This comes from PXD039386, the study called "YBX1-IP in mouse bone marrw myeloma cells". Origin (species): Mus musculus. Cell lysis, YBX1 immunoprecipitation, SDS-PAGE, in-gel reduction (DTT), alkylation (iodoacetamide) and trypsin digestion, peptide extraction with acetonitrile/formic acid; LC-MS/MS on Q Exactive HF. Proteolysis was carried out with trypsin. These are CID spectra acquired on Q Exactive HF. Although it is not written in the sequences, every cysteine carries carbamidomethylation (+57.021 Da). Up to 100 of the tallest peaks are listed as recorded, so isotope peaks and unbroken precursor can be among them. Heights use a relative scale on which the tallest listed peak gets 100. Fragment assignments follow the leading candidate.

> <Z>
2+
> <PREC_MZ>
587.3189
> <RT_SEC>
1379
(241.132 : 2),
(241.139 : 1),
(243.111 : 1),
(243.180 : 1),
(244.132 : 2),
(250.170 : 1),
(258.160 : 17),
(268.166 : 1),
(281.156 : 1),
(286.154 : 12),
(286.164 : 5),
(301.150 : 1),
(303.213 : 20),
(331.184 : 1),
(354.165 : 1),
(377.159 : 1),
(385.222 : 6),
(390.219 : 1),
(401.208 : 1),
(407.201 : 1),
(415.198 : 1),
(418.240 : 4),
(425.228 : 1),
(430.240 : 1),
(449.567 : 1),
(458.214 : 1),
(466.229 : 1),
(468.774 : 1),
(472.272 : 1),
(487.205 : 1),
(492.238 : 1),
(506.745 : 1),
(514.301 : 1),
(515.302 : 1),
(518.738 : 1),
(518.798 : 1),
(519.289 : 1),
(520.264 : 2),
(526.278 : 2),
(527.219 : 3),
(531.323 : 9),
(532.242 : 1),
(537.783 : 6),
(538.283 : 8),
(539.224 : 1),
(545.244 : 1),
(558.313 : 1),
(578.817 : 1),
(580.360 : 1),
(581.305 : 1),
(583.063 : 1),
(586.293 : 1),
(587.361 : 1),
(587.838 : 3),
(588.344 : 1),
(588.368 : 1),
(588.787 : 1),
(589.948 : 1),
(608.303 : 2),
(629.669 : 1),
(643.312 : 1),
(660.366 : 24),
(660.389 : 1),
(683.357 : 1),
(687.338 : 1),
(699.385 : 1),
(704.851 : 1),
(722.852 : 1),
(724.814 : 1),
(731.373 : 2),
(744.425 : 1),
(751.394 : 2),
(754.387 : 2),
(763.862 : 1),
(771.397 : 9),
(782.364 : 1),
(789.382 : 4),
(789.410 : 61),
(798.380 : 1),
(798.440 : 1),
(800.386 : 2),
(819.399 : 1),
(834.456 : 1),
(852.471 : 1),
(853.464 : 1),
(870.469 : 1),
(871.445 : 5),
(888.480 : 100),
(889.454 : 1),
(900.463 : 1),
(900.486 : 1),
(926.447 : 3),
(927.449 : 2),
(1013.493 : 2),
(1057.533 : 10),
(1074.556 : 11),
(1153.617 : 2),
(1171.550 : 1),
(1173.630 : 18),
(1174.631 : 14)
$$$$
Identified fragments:
303.213  y(2)
418.240  y(3)
531.323  y(4)
660.366  y(5)
789.410  y(6)
888.480  y(7)
1074.556  y(8)
537.783  y(8) 2+
286.154  b(2)
385.222  b(3)
643.312  b(5)
514.301  y(4)-NH3
771.397  y(6)-H2O
870.469  y(7)-H2O
871.445  y(7)-NH3
1057.533  y(8)-NH3
258.160  a(2)
1173.630  precursor
415.198  int. WVE
487.205  int. EEID
1174.631  precursor isotope
Hits:
#1 VWVEEIDKR, possible
#2 VWVEELDKR, possible
The I/L forms fit the peaks equally well.
Neutral mass: 1172.623 Da